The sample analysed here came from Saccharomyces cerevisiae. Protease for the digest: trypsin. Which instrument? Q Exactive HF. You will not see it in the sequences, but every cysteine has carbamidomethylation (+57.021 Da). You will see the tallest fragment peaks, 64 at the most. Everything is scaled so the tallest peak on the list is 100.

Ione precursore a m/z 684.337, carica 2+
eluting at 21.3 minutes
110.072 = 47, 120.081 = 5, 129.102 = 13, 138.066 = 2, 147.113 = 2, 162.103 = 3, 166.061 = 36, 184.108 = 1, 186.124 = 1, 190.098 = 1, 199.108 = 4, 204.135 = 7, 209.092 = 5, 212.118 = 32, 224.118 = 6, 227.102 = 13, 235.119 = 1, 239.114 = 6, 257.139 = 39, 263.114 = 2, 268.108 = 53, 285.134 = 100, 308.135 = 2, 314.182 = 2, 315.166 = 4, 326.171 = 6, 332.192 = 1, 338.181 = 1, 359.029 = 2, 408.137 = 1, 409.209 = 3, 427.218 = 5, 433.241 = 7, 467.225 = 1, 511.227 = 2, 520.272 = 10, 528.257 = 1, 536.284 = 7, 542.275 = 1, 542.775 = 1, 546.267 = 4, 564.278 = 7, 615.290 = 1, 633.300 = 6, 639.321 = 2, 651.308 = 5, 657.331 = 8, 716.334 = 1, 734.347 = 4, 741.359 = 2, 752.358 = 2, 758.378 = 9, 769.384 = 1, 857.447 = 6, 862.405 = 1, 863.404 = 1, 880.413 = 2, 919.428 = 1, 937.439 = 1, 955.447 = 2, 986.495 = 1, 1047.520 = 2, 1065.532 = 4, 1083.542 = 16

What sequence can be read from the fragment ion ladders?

The precursor's neutral mass is 1366.659 Da, given m/z 684.337 and charge 2+.

From a start of water plus a proton (19.018), the y ions read from the C-terminal end:
y1 147.113: +128.095 = K
y2 204.135: +57.022 = G
y3 332.192: +128.057 = Q
y4 433.241: +101.049 = T
y5 520.272: +87.031 = S
y6 657.331: +137.059 = H
y7 758.378: +101.047 = T
y8 857.447: +99.069 = V
y9 986.495: +129.048 = E
y10 1083.542: +97.047 = P
From the end of the y ladder to the whole peptide (MH+): 284.12 = possibly F + H

The b ions, taken from the N-terminus, build up from a proton (1.007):
b2 285.134: +284.127 = possibly F + H
b4 511.227: +226.093 = possibly E + P

What the steps support is [284.127 Da]PEVTHSTQGK; they leave the rest open.

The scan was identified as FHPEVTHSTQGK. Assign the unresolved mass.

FH weighs 284.127, for the gap of 284.127.
Whole peptide: calculated 1366.663 Da, measured 1366.659.

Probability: 0.99
Annotation: immonium H at 110.072, immonium F at 120.081, y1-H2O at 129.102, y1 at 147.113, y2-H2O at 186.124, PE-CO internal at 199.108, y2 at 204.135, PE-H2O internal at 209.092, PE internal at 227.102, HP internal at 235.119, TH internal at 239.114, a2 at 257.139, b2 at 285.134, y3-H2O at 314.182, y3-NH3 at 315.166, PEV internal at 326.171, y3 at 332.192, VTH internal at 338.181, PEVT internal at 427.218, y4 at 433.241, EVTH internal at 467.225, b4 at 511.227, y5 at 520.272, y10^2 at 542.275, y10^2 iso1 at 542.775, PEVTH internal at 564.278, y6-H2O at 639.321, PEVTHS internal at 651.308, y6 at 657.331, y7-NH3 at 741.359, y7 at 758.378, y8 at 857.447, y9 at 986.495, y10-H2O at 1065.532, y10 at 1083.542